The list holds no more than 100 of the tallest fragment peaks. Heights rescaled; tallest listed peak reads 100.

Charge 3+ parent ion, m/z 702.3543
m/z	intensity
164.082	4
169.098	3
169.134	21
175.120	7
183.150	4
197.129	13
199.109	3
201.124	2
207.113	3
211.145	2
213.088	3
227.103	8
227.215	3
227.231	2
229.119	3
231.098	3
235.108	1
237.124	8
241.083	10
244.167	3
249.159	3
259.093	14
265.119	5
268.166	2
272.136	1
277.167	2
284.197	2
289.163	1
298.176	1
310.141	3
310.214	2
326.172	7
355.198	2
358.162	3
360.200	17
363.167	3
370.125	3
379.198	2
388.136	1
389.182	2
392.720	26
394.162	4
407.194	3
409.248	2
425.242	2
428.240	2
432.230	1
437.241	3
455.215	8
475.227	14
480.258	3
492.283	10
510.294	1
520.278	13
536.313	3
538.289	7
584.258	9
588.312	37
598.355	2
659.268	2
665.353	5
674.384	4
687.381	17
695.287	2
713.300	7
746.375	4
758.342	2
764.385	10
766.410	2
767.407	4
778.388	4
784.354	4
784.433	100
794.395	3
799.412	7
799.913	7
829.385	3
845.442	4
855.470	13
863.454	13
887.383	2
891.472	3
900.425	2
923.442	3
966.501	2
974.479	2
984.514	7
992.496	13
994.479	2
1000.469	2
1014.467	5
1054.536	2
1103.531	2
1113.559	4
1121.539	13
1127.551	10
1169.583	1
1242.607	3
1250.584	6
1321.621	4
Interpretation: EPTPLPEVEEEAPVIDANR - 0.99
Theoretical neutral mass: 2104.0324 Da
Precursor mass error: +4.1 ppm
Cleavages seen: 14 of 18
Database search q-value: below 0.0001
Source protein: Caveolae-associated protein 2b (cavin2b, F1R665)
Protein positions: 199-217
Taxon: Danio rerio
Fragment ions: [(169.098, "int AP"), (169.134, "int PV-CO"), (175.120, "y1"), (183.150, "int PL-CO"), (197.129, "int PV"), (199.109, "a2"), (201.124, "int EV-CO"), (211.145, "int PL"), (227.103, "b2"), (229.119, "int EV"), (231.098, "int EE-CO"), (241.083, "int EE-H2O"), (259.093, "int EE"), (268.166, "int APV"), (272.136, "y2-NH3"), (289.163, "y2"), (310.141, "b3-H2O"), (310.214, "int PVI"), (326.172, "int PEV"), (358.162, "int EVE"), (360.200, "y3"), (370.125, "int EEE-H2O"), (388.136, "int EEE"), (392.720, "y7^2"), (407.194, "b4-H2O"), (409.248, "int PTPL"), (425.242, "int PVID"), (428.240, "y8^2"), (437.241, "int PLPE"), (455.215, "int PEVE"), (475.227, "y4"), (510.294, "a5"), (520.278, "b5-H2O"), (536.313, "int PLPEV"), (538.289, "b5"), (584.258, "int PEVEE"), (588.312, "y5"), (665.353, "int PLPEVE"), (687.381, "y6"), (713.300, "int PEVEEE"), (746.375, "b7-H2O"), (764.385, "b7"), (767.407, "y7-NH3"), (784.433, "y7"), (845.442, "b8-H2O"), (855.470, "y8"), (863.454, "b8"), (966.501, "y9-H2O"), (974.479, "b9-H2O"), (984.514, "y9"), (992.496, "b9"), (1103.531, "b10-H2O"), (1113.559, "y10"), (1121.539, "b10"), (1242.607, "y11"), (1250.584, "b11"), (1321.621, "b12")]

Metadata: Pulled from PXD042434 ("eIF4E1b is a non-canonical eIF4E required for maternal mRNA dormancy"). Material from Danio rerio was analysed. Protease for the digest: trypsin. Fragmentation = HCD.